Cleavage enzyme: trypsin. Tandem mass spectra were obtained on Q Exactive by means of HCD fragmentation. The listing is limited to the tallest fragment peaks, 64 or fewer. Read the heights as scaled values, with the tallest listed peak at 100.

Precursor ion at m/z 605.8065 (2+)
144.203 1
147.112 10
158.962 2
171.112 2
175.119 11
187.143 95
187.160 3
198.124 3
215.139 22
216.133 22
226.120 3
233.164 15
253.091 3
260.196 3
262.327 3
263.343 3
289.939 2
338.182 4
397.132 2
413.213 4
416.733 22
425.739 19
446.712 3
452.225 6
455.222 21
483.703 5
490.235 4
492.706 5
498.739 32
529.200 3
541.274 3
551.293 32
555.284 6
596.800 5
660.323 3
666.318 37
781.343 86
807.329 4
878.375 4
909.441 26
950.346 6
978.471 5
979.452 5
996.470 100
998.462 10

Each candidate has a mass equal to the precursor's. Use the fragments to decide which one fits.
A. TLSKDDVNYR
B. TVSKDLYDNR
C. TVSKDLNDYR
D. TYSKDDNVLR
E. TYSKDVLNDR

The answer is A, TLSKDDVNYR. Matched b and y ions by option: 13 for A, 2 for B, 3 for C, 2 for D and 2 for E.

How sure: 0.99
Fragment assignments: {"y8": 996.470, "a2": 187.143, "y6": 781.343, "y5": 666.318, "y4": 551.293, "y8 2+": 498.739, "y7": 909.441, "b2": 215.139, "int SK": 216.133, "y7 2+": 455.222, "y1": 175.119, "y3": 452.225, "y9 2+": 555.284, "y8-NH3": 979.452, "precursor-H2O 2+": 596.800, "y8-H2O": 978.471, "y2": 338.182, "b6": 660.323, "y7-NH3 2+": 446.712, "int SK-H2O": 198.124}